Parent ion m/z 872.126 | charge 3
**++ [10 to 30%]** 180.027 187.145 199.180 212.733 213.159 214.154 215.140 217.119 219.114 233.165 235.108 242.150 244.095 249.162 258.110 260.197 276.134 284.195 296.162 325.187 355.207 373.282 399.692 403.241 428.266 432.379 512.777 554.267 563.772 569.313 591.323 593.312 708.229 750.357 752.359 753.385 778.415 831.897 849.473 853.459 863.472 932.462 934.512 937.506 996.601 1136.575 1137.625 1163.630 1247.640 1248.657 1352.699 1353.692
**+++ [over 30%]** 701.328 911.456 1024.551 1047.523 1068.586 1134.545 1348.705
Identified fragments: y10 (1134.545), b6 (701.328), b9 (1024.551), b8 (911.456), y12 (1348.705), y9 (1047.523), b7++ (399.692), internal-LQ (242.150), b5 (554.267), b11-NH3 (1248.657), b10 (1137.625), b9++ (512.777), y11 (1247.640), internal-TL (215.140), internal-VI (213.159), b10++ (569.313), y2 (260.197), y3 (373.282), y3++ (187.145), internal-LQ-CO (214.154)
Plausible peptides:
- HTDSLFPILLQTLSDESDEVILK as its M+1 isotope | 90%
Modified residues: none; Theoretical neutral mass: 2612.3585 Da; Protein match: Protein VAC14 homolog (VAC14, Q08AM6); Neutral mass: 2613.356 Da (M+1 peak)

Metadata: Species sampled: Homo sapiens. Conditions of this sample: material: lung tissue; clinical group: lung adenocarcinoma tumor; method: nanoLC-MS/MS, Q Exactive Plus, data-dependent, label-free. Digestion of the proteins employed trypsin. The method of fragmentation was HCD.